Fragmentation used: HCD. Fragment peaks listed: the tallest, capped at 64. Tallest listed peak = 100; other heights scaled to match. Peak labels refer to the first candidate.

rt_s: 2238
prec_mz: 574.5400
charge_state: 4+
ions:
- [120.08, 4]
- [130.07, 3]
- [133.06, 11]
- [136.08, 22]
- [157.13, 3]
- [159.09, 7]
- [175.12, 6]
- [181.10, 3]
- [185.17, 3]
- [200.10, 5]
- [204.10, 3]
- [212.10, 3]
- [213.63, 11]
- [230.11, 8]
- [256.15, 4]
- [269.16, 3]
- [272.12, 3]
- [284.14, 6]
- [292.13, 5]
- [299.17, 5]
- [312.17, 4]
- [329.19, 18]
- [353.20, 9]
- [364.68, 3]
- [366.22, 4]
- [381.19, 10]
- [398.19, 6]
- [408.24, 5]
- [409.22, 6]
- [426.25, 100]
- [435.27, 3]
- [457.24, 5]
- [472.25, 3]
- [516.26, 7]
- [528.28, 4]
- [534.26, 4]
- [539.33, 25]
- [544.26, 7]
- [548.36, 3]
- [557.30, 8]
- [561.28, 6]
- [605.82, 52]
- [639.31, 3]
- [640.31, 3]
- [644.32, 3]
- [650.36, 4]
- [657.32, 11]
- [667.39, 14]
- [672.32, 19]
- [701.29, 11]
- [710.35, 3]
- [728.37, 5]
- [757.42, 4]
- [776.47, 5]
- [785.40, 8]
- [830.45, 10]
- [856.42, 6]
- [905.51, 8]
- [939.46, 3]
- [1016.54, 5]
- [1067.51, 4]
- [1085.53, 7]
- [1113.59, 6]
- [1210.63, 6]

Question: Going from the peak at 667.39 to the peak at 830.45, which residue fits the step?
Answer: The residue matching the gap of 163.06 is tyrosine (Y), residue mass 163.06.

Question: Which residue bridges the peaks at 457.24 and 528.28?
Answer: The observed gap, 71.04, agrees with the residue mass of alanine (A), 71.04.

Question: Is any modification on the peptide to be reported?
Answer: None to report.

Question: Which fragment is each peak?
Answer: y1 +R 175.12; y3 +PG 329.19; y4 +P 426.25; y4++ 213.63; y5 +L 539.33; y6 +Q 667.39; y7 +Y 830.45; y8 +W 1016.54; y9 +P 1113.59; y9++ 557.30; y10 +P 1210.63; y10++ 605.82; b3 +LGQ 299.17; b5 +SA 457.24; b6 +A 528.28; b7 +E 657.32; b9 +AQ 856.42; b11 +TQ 1085.53; y3-NH3 312.17; y4-H2O 408.24; y4-NH3 409.22; y6-NH3 650.36; b7-H2O 639.31; b8-H2O 710.35; b10-H2O 939.46; b11-H2O 1067.51; int(AQ) 200.10; int(QT-H2O) 212.10; int(QT) 230.11; int(PW-CO) 256.15; int(AAE) 272.12; int(PW) 284.14; int(YQ) 292.13; int(PPW) 381.19; int(PPWY) 544.26; int(PPWYQ) 672.32; int(PPWYQL) 785.40; imm Y 136.08; imm W 159.09

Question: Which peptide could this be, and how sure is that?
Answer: LGQSAAEAQTQPPWYQLPPGR
Assignment confidence: highly likely